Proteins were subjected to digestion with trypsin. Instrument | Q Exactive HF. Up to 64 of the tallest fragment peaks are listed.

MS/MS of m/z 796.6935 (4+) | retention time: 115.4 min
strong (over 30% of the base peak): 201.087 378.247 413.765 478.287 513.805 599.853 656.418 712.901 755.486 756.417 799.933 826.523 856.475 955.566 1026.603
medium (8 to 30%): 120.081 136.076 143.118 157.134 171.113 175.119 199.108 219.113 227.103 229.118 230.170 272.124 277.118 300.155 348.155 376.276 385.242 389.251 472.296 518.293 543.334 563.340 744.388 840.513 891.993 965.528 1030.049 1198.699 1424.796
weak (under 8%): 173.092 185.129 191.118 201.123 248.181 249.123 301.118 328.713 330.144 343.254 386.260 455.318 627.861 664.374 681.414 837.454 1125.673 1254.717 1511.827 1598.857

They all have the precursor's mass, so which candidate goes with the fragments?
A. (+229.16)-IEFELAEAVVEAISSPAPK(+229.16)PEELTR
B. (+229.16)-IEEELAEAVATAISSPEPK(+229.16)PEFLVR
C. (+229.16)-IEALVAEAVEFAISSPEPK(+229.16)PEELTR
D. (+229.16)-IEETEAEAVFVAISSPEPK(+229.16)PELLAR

Option C, (+229.16)-IEALVAEAVEFAISSPEPK(+229.16)PEELTR. b and y ions matched to peaks: 8 for A, 3 for B, 27 for C and 4 for D.

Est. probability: 0.99
Labelled peaks:
ion	m/z
y1 +R	175.119
y3 +LT	389.251
y4 +E	518.293
y6 +PE	744.388
y8 +PK(+229.16)	1198.699
y8^2	599.853
y9^2 +E	664.374
y10 +P	1424.796
y10^2	712.901
y11 +S	1511.827
y11^2	756.417
y12 +S	1598.857
y12^2	799.933
y13^2 +I	856.475
y14^2 +A	891.993
y15^2 +F	965.528
y16^2 +E	1030.049
b1 +(+229.16)-I	343.254
b2 +E	472.296
b3 +A	543.334
b4 +L	656.418
b5 +V	755.486
b6 +A	826.523
b7 +E	955.566
b8 +A	1026.603
b9 +V	1125.673
b10 +E	1254.717
internal VA-CO	143.118
internal AL-CO	157.134
internal VA	171.113
internal EA-CO	173.092
internal AL	185.129
internal FA-CO	191.118
internal PE-CO	199.108
internal EA	201.087
internal IS	201.123
internal FA	219.113
internal PE	227.103
internal VE	229.118
internal EF-CO	249.123
internal AEA	272.124
internal EF	277.118
internal VAE	300.155
internal EFA-H2O	330.144
internal EFA	348.155
internal PK(+229.16)	455.318
internal PEPK(+229.16)	681.414
imm. F	120.081
intact tag	230.170